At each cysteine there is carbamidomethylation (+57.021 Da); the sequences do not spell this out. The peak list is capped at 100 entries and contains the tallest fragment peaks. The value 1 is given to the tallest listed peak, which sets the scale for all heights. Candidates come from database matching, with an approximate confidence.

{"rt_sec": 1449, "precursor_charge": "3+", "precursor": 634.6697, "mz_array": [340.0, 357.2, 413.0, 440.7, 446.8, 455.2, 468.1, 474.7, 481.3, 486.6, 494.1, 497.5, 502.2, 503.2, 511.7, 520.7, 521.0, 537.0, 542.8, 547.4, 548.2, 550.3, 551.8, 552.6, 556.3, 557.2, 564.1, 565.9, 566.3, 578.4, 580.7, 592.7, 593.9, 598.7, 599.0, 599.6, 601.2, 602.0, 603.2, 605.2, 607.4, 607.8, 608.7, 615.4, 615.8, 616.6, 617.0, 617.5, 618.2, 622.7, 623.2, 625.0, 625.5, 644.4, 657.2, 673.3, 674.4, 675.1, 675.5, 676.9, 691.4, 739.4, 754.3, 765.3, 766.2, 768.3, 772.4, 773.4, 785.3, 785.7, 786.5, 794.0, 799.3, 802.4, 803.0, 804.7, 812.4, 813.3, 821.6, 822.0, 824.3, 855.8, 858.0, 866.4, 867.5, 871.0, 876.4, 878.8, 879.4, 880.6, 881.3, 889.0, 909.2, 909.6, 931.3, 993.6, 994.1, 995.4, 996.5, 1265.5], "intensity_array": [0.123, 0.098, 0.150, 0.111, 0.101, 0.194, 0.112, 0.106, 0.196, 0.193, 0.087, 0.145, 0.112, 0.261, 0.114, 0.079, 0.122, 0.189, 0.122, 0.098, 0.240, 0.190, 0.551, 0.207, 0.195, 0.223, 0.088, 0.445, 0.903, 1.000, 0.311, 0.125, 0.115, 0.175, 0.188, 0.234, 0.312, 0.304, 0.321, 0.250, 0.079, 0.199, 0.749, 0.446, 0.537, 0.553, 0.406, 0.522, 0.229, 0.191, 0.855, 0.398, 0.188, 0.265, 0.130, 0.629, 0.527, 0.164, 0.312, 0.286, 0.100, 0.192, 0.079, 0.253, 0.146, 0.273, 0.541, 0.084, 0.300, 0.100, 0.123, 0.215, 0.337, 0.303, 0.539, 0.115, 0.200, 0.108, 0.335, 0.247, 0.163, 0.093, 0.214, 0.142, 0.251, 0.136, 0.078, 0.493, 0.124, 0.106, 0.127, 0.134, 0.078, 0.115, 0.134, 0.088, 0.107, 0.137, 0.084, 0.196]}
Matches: {"GLKGGHSGGEIHVGLGNANK": "confident, 99%"}
Precursor error: +0.3 ppm; Intensity explained: 29%; Bond coverage: 12 of 19; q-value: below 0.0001; Residues whose order the peaks leave open: G1-L2, G4-H6, G8-E10, G16-A18
Matched peaks: [(503.2, "y5"), (616.6, "y6"), (673.3, "y7"), (772.4, "y8"), (909.6, "y9"), (511.7, "y10^2"), (1265.5, "y13"), (676.9, "y14^2"), (802.4, "y17^2"), (866.4, "y18^2"), (578.4, "y18^3"), (550.3, "b6"), (440.7, "b10^2"), (993.6, "b11"), (566.3, "b12^2"), (615.4, "b13^2"), (821.6, "b18^2"), (878.8, "b19^2"), (754.3, "y8-H2O"), (497.5, "b11^2 or y15^3"), (773.4, "y8 iso1")]

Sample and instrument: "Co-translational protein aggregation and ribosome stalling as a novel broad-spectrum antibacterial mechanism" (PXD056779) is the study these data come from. Species: Escherichia coli. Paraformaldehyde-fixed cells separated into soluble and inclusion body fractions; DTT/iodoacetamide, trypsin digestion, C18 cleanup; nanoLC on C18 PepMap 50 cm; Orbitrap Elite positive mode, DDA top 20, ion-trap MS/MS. The sample: material: cells. The protein sample was treated with trypsin for digestion. Instrument for these spectra: LTQ Orbitrap Elite. Fragment masses are of low resolution, good to about 0.5 m/z.